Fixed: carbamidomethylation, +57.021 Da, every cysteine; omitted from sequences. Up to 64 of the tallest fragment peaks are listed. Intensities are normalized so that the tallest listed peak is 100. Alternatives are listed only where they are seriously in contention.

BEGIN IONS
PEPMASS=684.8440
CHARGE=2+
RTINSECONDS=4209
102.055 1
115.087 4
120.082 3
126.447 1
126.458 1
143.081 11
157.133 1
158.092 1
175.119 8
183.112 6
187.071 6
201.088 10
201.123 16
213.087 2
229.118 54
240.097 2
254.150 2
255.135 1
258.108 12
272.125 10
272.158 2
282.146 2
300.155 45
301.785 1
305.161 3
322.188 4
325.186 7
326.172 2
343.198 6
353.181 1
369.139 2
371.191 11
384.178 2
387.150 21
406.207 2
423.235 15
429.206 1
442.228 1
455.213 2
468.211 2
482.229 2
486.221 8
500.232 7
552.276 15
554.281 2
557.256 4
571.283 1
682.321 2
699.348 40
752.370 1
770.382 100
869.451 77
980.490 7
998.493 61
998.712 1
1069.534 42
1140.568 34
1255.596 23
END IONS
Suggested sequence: IDAAEVAFETFR (high, 99%)
Modifications: none | Monoisotopic mass: 1367.6721 Da | Intensity explained: 93% | Bond coverage: 11 of 11 | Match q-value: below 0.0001
Fragment matches: 770.382: y(6), 869.451: y(7), 998.493: y(8), 229.118: b(2), 300.155: b(3), 1069.534: y(9), 699.348: y(5), 1140.568: y(10), 1255.596: y(11), 387.150: DAAE internal, 201.123: a(2), 552.276: y(4), 423.235: y(3), 258.108: DAA internal, 371.191: b(4), 143.081: AA internal, 201.088: AE internal, 272.125: AAE internal, 175.119: y(1), 500.232: b(5), 980.490: y(8)-H2O, 187.071: DA internal, 343.198: a(4), 115.087: AA-CO internal, 322.188: y(2), 120.082: imm F, 305.161: y(2)-NH3, 282.146: b(3)-H2O, 272.158: a(3), 682.321: y(5)-NH3, 406.207: y(3)-NH3, 482.229: b(5)-H2O, 158.092: y(1)-NH3, 353.181: b(4)-H2O, 752.370: y(6)-H2O, 102.055: imm E

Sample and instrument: Species sampled: Sordaria macrospora. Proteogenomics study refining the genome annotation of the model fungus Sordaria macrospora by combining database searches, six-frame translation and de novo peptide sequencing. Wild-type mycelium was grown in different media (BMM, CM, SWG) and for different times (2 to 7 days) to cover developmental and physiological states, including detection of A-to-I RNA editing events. The sample: strain: R19027 (wild type); genotype: wild type; genome: PRJNA391581; material: mycelium; time: 7 days; medium: BMM liquid medium; method: trypsin digestion, pH 8. Proteins were subjected to digestion with trypsin.